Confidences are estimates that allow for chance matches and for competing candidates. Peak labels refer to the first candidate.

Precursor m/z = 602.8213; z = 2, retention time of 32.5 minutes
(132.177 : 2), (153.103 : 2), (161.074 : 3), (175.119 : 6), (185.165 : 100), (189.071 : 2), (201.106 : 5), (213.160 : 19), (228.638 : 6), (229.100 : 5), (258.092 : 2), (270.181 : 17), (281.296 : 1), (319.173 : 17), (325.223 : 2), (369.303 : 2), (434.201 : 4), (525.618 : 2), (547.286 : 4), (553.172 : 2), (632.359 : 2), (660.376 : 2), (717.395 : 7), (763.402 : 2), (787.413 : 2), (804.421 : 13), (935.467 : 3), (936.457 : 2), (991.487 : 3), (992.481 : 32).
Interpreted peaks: 161.074 -> int. GM-CO | 175.119 -> y1 | 185.165 -> a2 | 189.071 -> int. GM | 213.160 -> b2 | 270.181 -> b3 | 319.173 -> y3 | 434.201 -> y4 | 547.286 -> y5 | 660.376 -> y6 | 717.395 -> y7 | 804.421 -> y8 | 935.467 -> y9 | 992.481 -> y10
Interpretation: VIGMSGLLDGSR
Reliability: very high
Next best: none in contention
PTMs: none; Chemical formula: C50H89N15O17S; Intensity explained: 84%; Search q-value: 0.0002; Observed mass: 1203.628 Da

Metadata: Cleavage enzyme: trypsin. Fragment spectra were generated by HCD and measured on Q Exactive HF.